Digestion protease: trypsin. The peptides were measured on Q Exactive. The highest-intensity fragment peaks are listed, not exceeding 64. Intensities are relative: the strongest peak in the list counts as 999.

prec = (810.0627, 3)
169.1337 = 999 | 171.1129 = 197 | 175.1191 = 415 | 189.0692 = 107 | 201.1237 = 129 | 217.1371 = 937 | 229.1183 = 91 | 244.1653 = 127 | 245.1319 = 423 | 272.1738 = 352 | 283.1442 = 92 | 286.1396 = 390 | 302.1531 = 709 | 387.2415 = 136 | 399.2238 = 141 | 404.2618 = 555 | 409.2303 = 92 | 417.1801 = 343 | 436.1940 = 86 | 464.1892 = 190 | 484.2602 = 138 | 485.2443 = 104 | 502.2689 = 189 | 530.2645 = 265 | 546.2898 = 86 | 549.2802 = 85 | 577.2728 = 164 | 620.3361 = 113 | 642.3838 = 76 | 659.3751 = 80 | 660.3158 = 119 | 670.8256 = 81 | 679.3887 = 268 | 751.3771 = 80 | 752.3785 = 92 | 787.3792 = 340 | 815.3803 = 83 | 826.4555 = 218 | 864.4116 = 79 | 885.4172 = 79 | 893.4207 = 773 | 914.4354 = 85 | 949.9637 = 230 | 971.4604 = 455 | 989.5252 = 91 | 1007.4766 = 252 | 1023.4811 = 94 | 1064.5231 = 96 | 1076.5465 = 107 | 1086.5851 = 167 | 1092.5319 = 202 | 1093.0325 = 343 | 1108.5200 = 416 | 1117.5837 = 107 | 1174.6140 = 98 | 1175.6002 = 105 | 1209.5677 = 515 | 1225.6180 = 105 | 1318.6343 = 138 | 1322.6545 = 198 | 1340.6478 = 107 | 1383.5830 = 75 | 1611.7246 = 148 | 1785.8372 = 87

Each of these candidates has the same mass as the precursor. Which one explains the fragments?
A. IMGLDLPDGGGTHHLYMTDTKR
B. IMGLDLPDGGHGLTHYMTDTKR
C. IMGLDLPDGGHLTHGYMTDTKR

C.

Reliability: confident, 99%
Annotated peaks: 171.1129 -> int GL, 175.1191 -> y1, 189.0692 -> int MG, 201.1237 -> int LD-CO, 217.1371 -> a2, 229.1183 -> int LD, 245.1319 -> b2, 286.1396 -> int GLD, 302.1531 -> b3, 399.2238 -> int GLDL, 404.2618 -> y3, 417.1801 -> int MGLD, 464.1892 -> int PDGGH, 502.2689 -> a5, 530.2645 -> b5, 577.2728 -> int PDGGHL, 620.3361 -> y5, 751.3771 -> y6, 787.3792 -> y14++, 893.4207 -> y16++, 914.4354 -> y7, 949.9637 -> y17++, 971.4604 -> y8, 1007.4766 -> y18++, 1092.5319 -> y20++, 1093.0325 -> y20++ M+1, 1108.5200 -> y9, 1209.5677 -> y10, 1322.6545 -> y11, 1785.8372 -> y16